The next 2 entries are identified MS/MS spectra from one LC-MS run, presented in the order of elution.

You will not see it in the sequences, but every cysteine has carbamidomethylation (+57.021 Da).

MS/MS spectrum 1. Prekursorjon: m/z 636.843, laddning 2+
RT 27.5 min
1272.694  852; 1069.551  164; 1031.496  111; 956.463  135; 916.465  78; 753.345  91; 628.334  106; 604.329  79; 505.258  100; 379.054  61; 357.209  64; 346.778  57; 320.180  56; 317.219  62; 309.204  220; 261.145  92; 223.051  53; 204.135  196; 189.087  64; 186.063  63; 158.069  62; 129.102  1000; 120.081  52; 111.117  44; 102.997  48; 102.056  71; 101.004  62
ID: KIDQNVEELKG
How sure: probable
Organism: Homo sapiens
Labelled peaks:
- y2, 204.14
- b9, 1069.55
- b8, 956.46
- y9, 1031.50
- precursor-NH3 2+, 628.33
- y8, 916.47
- imm E, 102.06
- b3, 357.21
- y3, 317.22

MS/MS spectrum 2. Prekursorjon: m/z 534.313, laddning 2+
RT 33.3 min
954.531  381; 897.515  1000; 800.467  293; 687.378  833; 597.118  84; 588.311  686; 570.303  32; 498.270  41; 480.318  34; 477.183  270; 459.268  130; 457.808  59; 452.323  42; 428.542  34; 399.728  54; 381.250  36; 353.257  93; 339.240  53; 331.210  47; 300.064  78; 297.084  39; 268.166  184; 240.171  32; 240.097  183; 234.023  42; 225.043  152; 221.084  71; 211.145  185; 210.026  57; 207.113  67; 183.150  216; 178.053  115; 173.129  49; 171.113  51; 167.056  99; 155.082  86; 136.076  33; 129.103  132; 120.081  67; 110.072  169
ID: LGPLVEQGRV
How sure: secure
Organism: Homo sapiens
Labelled peaks:
- y8, 897.52
- y6, 687.38
- y5, 588.31
- y9, 954.53
- y7, 800.47
- int PL-CO, 183.15
- int PL, 211.15
- b3, 268.17
- y4, 459.27
- a4, 353.26
- int GP, 155.08
- b2, 171.11
- y3, 331.21
- a5, 452.32
- b4, 381.25
- b5, 480.32
- y5-H2O, 570.30
- a3, 240.17

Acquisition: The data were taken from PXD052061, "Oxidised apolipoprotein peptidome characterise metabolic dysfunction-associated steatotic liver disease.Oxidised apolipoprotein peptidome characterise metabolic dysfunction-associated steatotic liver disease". The material is from Homo sapiens. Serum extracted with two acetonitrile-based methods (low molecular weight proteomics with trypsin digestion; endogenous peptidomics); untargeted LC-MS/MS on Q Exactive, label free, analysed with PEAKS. Experimental condition: material: serum. The samples were not digested with a protease. What were the spectra measured on? Q Exactive.